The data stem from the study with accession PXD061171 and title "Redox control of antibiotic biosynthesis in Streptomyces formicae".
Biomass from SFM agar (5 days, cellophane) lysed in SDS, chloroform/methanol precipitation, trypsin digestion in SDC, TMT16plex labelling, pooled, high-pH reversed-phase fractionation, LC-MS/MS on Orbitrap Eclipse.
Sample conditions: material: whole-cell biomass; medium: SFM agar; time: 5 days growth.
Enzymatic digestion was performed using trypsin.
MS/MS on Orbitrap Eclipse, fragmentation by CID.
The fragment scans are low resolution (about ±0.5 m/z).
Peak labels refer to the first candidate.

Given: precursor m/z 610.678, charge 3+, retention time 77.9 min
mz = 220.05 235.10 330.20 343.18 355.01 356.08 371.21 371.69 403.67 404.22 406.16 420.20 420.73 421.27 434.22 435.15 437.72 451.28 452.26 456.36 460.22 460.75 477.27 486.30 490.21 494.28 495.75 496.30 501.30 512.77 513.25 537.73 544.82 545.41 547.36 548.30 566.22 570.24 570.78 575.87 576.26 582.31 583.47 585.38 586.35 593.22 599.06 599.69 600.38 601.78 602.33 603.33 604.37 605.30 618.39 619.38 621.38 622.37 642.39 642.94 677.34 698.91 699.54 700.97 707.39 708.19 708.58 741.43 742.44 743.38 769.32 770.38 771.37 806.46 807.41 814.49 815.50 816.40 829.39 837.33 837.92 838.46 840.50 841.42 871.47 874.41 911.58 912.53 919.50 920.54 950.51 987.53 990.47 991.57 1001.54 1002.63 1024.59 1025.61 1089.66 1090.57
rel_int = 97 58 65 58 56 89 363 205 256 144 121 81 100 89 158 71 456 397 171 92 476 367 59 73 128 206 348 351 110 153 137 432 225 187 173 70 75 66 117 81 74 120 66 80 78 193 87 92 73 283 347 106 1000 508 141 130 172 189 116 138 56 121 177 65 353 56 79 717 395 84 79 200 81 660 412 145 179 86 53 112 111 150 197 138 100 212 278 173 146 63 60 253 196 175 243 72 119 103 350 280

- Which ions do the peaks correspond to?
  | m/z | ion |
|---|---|
| 434.22 | y4 |
| 547.36 | y5 +L |
| 604.37 | y6 +G |
| 741.43 | y7 +H |
| 371.21 | y7 2+ |
| 840.50 | y8 +V |
| 420.73 | y8 2+ |
| 911.58 | y9 +A |
| 456.36 | y9 2+ |
| 1024.59 | y10 +I |
| 512.77 | y10 2+ |
| 420.20 | b1 +[TMTpro]-D |
| 707.39 | b3 +TW |
| 806.46 | b4 +V |
| 919.50 | b5 +I |
| 1089.66 | b7 +AV |
| 545.41 | b7 2+ |
| 642.39 | b9 2+ +HG |
| 698.91 | b10 2+ +L |
| 548.30 | y5 iso1 |
| 605.30 | y6 iso1 |
| 742.44 | y7 iso1 |
| 807.41 | b4 iso1 |
| 841.42 | y8 iso1 |
| 912.53 | y9 iso1 |
| 920.54 | b5 iso1 |
| 1090.57 | b7 iso1 |

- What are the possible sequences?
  {"[TMTpro]-DTWVIAVHGLGTTR": 0.99}

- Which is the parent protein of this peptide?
  Putative secreted protein (KY5_1762c, A0A291Q4S2), residues 159 to 172.

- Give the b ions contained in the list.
  b1, b3, b4, b5, b7, b9 and b10.